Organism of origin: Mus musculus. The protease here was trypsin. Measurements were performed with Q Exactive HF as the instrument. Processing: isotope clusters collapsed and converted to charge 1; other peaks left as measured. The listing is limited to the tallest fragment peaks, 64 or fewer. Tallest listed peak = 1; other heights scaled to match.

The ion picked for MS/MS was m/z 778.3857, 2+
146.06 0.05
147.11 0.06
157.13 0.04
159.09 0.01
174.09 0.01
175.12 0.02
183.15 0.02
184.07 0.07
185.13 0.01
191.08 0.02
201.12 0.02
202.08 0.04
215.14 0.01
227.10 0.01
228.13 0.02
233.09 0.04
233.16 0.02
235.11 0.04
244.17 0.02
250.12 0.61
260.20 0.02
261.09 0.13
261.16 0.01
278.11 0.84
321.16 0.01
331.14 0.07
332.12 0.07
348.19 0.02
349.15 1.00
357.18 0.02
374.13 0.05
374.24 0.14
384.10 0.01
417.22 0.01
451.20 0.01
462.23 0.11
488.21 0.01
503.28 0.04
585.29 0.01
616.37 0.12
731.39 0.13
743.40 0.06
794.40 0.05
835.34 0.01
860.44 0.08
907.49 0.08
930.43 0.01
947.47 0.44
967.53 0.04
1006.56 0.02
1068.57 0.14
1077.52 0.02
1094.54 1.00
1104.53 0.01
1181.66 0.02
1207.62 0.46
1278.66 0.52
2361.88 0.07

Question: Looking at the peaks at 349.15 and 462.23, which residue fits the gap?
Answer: Gap of 113.08 observed, consistent with residue mass 113.08 for leucine or isoleucine (L/I).

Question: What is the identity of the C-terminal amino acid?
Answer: Lysine, symbol K.

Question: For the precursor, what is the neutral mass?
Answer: The expression (m/z − 1.00728) × 2 evaluates to 1554.757 Da.

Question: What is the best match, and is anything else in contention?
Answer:
- NYAIFSEDLENLK - 0.99

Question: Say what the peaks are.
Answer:
147.11,y1
260.20,y2
374.24,y3
503.28,y4
616.37,y5
731.39,y6
860.44,y7
947.47,y8
1094.54,y9
1207.62,y10
1278.66,y11
278.11,b2
349.15,b3
462.23,b4
930.43,y8-NH3
261.09,b2-NH3
331.14,b3-H2O
332.12,b3-NH3
250.12,a2
321.16,a3
157.13,internal AI-CO
185.13,internal AI
228.13,internal NL
233.16,internal IF-CO
235.11,internal YA
261.16,internal IF
348.19,internal YAI
357.18,internal LEN

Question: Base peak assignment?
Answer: The peak at m/z 349.15 is the ion b3, which here means the first 3 residues (NYA), charge 1+.

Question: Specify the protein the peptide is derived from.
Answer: Transcription termination factor 3, mitochondrial (Mterf3, Q8R3J4), residues 207 to 219.